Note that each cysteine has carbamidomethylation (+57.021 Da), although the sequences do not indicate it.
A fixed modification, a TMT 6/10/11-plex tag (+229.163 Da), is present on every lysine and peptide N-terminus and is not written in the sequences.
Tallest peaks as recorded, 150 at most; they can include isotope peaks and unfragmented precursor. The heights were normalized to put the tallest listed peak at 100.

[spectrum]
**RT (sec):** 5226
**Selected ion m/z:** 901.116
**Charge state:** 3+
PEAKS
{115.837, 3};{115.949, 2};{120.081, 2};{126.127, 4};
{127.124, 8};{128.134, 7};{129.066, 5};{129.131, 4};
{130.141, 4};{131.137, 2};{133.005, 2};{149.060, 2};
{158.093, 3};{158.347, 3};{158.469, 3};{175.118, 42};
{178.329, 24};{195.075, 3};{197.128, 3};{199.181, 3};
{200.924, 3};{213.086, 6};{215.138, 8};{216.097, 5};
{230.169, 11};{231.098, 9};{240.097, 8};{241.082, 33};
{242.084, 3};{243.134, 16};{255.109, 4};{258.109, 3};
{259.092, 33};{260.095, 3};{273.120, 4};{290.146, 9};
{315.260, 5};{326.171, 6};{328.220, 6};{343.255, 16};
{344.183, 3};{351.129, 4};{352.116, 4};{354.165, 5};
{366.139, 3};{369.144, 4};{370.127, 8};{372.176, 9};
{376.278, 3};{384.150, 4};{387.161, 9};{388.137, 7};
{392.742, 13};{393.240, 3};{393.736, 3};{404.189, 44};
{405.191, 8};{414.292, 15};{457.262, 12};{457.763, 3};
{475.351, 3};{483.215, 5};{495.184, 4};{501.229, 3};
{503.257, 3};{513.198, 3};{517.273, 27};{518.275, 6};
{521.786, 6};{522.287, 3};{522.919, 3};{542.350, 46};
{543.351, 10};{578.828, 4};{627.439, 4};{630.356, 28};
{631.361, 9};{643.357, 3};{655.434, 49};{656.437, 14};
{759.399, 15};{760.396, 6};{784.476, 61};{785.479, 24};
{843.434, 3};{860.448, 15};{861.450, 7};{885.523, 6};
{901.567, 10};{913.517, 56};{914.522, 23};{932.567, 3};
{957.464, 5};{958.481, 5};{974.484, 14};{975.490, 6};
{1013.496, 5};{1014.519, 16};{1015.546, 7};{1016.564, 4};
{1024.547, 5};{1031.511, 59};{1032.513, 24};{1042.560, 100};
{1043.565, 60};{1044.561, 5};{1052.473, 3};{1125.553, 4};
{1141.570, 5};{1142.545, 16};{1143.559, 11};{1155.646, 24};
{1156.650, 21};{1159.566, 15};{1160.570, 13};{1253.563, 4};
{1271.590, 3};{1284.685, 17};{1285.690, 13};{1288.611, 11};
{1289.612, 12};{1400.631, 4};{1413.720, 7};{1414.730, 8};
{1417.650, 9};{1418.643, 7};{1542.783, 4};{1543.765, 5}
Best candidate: IAQLEEELEEEQGNTELINDR (prob. 99%)
Backbone bonds with an ion: 20 of 20 | Source protein: Myosin-9 (MYH9, P35579) | Location: 1731-1751 | Taxon: Homo sapiens | Residues the ladder does not order: none
Matched peaks: 126.13 (reporter), 127.12 (reporter), 128.13 (reporter), 129.13 (reporter), 130.14 (reporter), 131.14 (reporter), 158.09 (y1-NH3), 175.12 (y1), 213.09 (TE-H2O internal), 215.14 (LE-CO internal), 216.10 (NT internal), 230.17 (whole tag), 231.10 (TE internal), 240.10 (EQ-H2O internal), 241.08 (EE-H2O internal), 242.08 (EE-H2O internal isotope), 243.13 (LE internal), 258.11 (EQ internal), 259.09 (EE internal), 260.10 (EE internal isotope), 273.12 (y2-NH3), 290.15 (y2), 315.26 (a1), 326.17 (TEL-H2O internal), 343.26 (b1), 344.18 (TEL internal), 354.17 (LEE-H2O internal), 370.13 (EEE-H2O internal), 372.18 (LEE internal), 387.16 (y3-NH3), 388.14 (EEE internal), 404.19 (y3), 405.19 (y3 isotope), 414.29 (b2), 457.26 (TELI internal), 517.27 (y4), 518.28 (y4 isotope), 542.35 (b3), 543.35 (b3 isotope), 627.44 (a4), 630.36 (y5), 631.36 (y5 isotope), 655.43 (b4), 656.44 (b4 isotope), 759.40 (y6), 760.40 (y6 isotope), 784.48 (b5), 785.48 (b5 isotope), 860.45 (y7), 861.45 (y7 isotope), 885.52 (a6), 913.52 (b6), 914.52 (b6 isotope), 957.46 (y8-NH3), 974.48 (y8), 975.49 (y8 isotope), 1013.50 (y9-H2O), 1024.55 (b7-H2O), 1031.51 (y9), 1032.51 (y9 isotope), 1042.56 (b7), 1043.57 (b7 isotope), 1044.56 (b7 2nd isotope), 1141.57 (y10-H2O), 1142.55 (y10-NH3), 1155.65 (b8), 1156.65 (b8 isotope), 1159.57 (y10), 1160.57 (y10 isotope), 1271.59 (y11-NH3), 1284.69 (b9), 1285.69 (b9 isotope), 1288.61 (y11), 1289.61 (y11 isotope), 1400.63 (y12-NH3), 1413.72 (b10), 1414.73 (b10 isotope), 1417.65 (y12), 1418.64 (y12 isotope), 1542.78 (b11)

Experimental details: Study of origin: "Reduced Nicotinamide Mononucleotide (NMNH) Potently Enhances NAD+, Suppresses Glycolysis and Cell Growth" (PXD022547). The sample material stems from Homo sapiens. Conditions of this sample: material: cultured cells. The digest was prepared with trypsin. Data were collected with HCD fragmentation on Orbitrap Fusion Lumos.